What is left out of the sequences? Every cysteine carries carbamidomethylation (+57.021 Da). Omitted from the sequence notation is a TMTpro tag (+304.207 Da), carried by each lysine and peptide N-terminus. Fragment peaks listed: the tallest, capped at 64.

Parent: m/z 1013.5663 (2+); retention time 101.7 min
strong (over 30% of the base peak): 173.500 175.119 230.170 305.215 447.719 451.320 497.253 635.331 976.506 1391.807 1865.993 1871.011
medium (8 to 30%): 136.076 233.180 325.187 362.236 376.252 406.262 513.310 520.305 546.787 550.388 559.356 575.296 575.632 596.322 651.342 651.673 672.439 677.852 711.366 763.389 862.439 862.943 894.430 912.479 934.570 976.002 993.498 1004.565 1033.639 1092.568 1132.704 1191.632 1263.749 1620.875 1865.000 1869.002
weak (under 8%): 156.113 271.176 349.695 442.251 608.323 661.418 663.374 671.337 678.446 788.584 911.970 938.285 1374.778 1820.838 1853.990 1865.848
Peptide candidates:
* TNDQMVVVYLASLIR 99%
PTMs: only the fixed ones | Elemental formula: C84[13C]7H153N21[15N]2O26S | Intensity explained: 36% | Bond coverage: 11 of 14 | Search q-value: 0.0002 | From protein: Proteasome 26S subunit, non-ATPase 7 (Psmd7, D4AEH3) | Protein's organism: Rattus norvegicus | Neutral mass: 2025.118 Da | Order taken from the database: A11-I14
Peak labels: 175.119 = y(1), 559.356 = y(5), 672.439 = y(6), 934.570 = y(8), 1033.639 = y(9), 1132.704 = y(10), 1263.749 = y(11), 1391.807 = y(12), 1620.875 = y(14), 406.262 = b(1), 520.305 = b(2), 635.331 = b(3), 763.389 = b(4), 894.430 = b(5), 993.498 = b(6), 1092.568 = b(7), 1191.632 = b(8), 271.176 = y(2)-NH3, 1374.778 = y(12)-NH3, 1004.565 = precursor-H2O++, 136.076 = immonium Y, 305.215 = cleaved tag

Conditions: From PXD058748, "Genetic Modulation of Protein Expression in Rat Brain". The sample is from Rattus norvegicus. The enzyme used for digestion was trypsin. Instrument and fragmentation method: Orbitrap Fusion, HCD.